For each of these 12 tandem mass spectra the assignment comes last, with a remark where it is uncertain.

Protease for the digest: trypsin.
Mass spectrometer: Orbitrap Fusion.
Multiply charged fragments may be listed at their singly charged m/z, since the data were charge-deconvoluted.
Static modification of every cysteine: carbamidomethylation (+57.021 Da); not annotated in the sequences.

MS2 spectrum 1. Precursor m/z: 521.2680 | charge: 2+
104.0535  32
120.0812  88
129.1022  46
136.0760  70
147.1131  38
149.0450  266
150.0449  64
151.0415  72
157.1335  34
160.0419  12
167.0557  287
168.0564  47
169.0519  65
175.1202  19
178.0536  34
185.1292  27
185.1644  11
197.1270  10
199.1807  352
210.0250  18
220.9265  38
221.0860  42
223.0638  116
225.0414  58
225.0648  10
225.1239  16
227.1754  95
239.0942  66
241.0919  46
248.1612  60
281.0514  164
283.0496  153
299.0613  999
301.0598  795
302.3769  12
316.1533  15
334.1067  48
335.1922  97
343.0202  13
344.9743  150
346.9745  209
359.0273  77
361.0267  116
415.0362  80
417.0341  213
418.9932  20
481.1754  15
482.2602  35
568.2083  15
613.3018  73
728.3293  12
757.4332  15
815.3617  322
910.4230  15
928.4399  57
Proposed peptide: LLDMTFSSK, 0.35
Assigned peaks: 147.1131 is y1, 815.3617 is y7, 928.4399 is y8, 227.1754 is b2, 129.1022 is y1-H2O, 910.4230 is y8-H2O, 199.1807 is a2, 104.0535 is imm(M), 120.0812 is imm(F)

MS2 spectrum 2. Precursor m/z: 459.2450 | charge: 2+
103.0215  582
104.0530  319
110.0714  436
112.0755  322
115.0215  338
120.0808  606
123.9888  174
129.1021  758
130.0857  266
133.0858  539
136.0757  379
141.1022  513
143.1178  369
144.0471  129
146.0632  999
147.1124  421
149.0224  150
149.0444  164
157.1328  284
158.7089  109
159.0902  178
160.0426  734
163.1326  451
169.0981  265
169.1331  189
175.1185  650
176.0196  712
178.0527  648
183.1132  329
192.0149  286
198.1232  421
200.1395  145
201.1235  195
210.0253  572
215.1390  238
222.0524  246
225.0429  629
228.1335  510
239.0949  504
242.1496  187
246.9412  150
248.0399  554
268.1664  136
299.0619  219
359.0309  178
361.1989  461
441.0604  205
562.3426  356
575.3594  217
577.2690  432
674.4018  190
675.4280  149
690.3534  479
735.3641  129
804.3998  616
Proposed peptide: INISEWR, 0.30; alternatively INLSEWR, 0.30; alternatively LNISEWR, 0.30
The I/L forms fit the peaks equally well.
Assigned peaks (top candidate): 175.1185 is y1, 361.1989 is y2, 577.2690 is y4, 690.3534 is y5, 804.3998 is y6, 228.1335 is b2, 200.1395 is a2, 159.0902 is imm(W)

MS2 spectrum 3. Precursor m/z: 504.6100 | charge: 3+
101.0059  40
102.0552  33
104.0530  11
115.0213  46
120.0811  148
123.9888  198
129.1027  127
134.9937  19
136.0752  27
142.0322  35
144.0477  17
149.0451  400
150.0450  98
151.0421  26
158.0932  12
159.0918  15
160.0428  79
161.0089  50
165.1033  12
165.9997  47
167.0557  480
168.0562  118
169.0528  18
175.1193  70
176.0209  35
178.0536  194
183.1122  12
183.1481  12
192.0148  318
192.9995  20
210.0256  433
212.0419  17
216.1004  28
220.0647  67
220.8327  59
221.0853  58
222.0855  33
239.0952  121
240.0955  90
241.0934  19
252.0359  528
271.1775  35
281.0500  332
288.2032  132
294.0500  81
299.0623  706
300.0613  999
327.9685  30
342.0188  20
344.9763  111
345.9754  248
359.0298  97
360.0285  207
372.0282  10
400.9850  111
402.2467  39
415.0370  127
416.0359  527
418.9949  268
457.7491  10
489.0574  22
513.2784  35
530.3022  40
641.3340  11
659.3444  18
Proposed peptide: no reliable match

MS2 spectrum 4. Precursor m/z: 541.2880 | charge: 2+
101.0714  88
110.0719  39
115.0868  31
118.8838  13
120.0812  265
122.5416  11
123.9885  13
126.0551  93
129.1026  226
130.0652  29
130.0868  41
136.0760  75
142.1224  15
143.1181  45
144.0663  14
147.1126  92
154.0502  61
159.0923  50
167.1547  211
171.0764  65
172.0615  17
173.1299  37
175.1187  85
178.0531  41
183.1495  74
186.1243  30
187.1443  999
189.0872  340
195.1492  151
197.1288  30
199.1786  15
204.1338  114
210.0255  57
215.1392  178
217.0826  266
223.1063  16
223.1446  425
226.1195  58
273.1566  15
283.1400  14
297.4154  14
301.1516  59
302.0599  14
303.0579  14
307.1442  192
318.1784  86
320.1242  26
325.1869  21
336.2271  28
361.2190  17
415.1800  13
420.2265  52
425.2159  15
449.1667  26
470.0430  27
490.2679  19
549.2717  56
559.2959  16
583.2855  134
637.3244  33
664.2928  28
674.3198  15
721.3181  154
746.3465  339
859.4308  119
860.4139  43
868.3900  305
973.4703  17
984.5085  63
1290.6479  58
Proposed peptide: unassigned

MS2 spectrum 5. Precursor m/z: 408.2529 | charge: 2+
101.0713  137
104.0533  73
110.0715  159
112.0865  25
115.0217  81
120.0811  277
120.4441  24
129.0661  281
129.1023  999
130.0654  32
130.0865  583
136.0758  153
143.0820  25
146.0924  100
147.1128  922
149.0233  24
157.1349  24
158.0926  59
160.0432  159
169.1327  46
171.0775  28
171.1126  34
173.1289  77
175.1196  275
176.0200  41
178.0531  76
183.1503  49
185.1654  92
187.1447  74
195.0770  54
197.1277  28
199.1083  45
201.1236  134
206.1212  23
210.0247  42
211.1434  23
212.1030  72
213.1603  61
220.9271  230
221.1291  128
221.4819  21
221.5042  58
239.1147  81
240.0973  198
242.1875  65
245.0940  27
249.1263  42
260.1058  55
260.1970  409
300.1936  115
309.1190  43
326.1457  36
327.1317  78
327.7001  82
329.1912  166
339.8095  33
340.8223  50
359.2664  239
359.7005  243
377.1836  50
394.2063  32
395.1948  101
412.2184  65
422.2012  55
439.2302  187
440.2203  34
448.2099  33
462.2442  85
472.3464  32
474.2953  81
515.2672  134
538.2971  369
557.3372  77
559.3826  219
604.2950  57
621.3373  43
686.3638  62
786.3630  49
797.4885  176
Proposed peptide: QQSIVIK, 0.95
Explained intensity: 48%
Order taken from the database: none
Assigned peaks: 147.1128 is y1, 260.1970 is y2, 359.2664 is y3, 472.3464 is y4, 559.3826 is y5, 129.1023 is y1-H2O, 130.0865 is y1-NH3, 242.1875 is y2-H2O, 239.1147 is b2-H2O, 240.0973 is b2-NH3, 326.1457 is b3-H2O, 327.1317 is b3-NH3, 439.2302 is b4-H2O, 440.2203 is b4-NH3, 538.2971 is b5-H2O, 101.0713 is a1, 300.1936 is int(SIV)

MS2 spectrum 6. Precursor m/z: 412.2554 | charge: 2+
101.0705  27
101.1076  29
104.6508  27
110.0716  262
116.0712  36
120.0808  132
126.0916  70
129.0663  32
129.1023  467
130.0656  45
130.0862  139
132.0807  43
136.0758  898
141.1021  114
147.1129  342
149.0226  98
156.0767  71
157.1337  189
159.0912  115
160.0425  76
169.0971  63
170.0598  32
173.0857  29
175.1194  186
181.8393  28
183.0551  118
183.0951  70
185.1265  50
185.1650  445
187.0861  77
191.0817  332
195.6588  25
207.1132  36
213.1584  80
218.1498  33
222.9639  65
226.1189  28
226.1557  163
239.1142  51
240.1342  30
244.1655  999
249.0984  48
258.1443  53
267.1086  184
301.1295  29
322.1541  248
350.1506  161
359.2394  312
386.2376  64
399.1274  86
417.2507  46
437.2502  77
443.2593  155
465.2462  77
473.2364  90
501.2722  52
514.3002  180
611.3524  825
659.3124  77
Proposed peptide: LVPAGPAAK, 0.95
Explained intensity: 32%
Order taken from the database: L1-V2, P6-A7
Assigned peaks: 147.1129 is y1, 218.1498 is y2, 386.2376 is y4, 443.2593 is y5, 514.3002 is y6, 611.3524 is y7, 213.1584 is b2, 129.1023 is y1-H2O, 130.0862 is y1-NH3, 185.1650 is a2, 226.1189 is int(PAG), 240.1342 is int(PAA), 465.2462 is int(PAGPAA), 101.1076 is imm(K)

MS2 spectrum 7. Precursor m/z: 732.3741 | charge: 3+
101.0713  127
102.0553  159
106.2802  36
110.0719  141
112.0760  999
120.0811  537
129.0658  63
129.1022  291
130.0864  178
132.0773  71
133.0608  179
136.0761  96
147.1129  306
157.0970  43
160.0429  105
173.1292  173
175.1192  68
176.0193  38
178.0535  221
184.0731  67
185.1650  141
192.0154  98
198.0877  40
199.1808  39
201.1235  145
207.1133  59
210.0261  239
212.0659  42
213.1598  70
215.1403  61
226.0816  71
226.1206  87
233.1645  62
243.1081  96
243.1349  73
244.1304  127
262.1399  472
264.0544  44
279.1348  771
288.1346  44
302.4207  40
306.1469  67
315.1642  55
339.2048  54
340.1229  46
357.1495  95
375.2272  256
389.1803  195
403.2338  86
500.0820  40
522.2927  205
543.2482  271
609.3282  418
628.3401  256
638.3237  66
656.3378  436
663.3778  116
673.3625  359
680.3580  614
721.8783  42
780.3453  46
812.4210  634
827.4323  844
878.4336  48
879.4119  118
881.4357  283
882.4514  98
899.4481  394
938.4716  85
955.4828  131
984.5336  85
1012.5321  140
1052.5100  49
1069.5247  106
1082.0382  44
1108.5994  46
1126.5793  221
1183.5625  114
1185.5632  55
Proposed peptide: no confident match

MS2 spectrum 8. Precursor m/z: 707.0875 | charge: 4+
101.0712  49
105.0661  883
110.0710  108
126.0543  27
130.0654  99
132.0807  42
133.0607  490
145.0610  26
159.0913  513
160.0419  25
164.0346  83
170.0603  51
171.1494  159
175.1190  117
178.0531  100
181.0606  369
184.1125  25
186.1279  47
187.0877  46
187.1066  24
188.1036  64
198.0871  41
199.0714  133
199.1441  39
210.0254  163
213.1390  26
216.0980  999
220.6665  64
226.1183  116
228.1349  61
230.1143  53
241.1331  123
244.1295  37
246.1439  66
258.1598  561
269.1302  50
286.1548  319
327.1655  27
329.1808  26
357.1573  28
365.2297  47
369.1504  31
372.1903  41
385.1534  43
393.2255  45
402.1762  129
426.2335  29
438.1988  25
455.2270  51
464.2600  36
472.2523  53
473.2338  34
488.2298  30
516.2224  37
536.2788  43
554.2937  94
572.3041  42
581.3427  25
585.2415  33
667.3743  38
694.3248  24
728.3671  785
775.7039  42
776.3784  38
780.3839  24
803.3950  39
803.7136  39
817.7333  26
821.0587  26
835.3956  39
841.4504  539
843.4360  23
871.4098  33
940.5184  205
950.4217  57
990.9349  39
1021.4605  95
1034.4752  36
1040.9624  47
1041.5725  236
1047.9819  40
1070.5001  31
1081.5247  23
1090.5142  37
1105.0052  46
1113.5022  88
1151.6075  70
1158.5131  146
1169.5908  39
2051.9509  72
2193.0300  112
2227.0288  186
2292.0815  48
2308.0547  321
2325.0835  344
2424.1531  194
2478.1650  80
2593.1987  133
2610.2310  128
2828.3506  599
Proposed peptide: no peptide assigned

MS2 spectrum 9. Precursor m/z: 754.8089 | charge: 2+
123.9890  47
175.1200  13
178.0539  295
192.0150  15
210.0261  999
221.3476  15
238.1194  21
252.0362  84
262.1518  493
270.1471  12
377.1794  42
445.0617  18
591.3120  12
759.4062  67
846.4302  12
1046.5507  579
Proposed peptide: unknown

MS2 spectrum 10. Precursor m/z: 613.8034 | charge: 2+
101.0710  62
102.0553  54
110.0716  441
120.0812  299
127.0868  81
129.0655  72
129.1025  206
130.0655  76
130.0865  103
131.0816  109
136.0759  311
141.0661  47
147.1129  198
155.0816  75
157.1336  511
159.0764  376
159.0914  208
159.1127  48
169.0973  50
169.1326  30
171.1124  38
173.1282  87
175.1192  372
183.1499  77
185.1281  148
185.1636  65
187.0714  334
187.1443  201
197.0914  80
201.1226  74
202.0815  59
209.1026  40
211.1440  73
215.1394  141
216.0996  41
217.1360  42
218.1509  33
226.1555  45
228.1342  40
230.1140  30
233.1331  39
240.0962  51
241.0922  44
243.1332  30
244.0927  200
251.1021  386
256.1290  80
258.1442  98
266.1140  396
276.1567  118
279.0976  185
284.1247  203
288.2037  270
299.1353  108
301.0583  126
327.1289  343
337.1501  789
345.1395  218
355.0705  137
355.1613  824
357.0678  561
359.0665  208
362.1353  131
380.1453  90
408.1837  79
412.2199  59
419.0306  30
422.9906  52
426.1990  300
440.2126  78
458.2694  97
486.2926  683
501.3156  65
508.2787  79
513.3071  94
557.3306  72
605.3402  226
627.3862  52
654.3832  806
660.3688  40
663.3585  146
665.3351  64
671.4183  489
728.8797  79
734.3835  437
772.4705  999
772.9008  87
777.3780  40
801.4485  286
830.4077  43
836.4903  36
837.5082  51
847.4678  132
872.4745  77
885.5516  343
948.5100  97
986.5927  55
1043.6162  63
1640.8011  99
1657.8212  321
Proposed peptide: DYTIEFSPVR, 0.80
Assigned peaks: 175.1192 is y1, 458.2694 is y4, 605.3402 is y5, 734.3835 is y6, 847.4678 is y7, 948.5100 is y8, 279.0976 is b2, 380.1453 is b3, 362.1353 is b3-H2O, 251.1021 is a2, 102.0553 is imm(E), 120.0812 is imm(F), 136.0759 is imm(Y)

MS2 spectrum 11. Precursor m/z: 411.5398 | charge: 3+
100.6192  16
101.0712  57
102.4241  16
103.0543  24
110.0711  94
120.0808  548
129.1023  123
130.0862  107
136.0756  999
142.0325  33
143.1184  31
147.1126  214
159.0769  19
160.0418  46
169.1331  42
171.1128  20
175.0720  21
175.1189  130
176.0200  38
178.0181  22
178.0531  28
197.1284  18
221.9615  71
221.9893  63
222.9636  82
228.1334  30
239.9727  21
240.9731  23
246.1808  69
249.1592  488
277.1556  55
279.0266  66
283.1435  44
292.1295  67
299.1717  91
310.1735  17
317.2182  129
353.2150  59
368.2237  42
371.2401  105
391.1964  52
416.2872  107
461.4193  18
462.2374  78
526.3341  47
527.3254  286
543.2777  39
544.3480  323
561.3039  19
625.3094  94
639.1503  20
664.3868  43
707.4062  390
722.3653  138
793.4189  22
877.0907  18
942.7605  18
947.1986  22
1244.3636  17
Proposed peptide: FYEEHGVPVR, 0.75
Assigned peaks: 175.1189 is y1, 371.2401 is y3, 527.3254 is y5, 664.3868 is y6, 793.4189 is y7, 543.2777 is y9++, 283.1435 is a2, 353.2150 is int(GVPV), 110.0711 is imm(H), 120.0808 is imm(F), 136.0756 is imm(Y)

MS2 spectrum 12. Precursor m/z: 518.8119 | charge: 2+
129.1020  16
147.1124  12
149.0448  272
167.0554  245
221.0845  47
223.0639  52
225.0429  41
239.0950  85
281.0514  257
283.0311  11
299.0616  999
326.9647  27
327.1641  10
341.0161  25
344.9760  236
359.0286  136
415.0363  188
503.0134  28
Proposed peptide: SPAAKPVAPAK, 0.45
Assigned peaks: 147.1124 is y1, 327.1641 is b4, 129.1020 is y1-H2O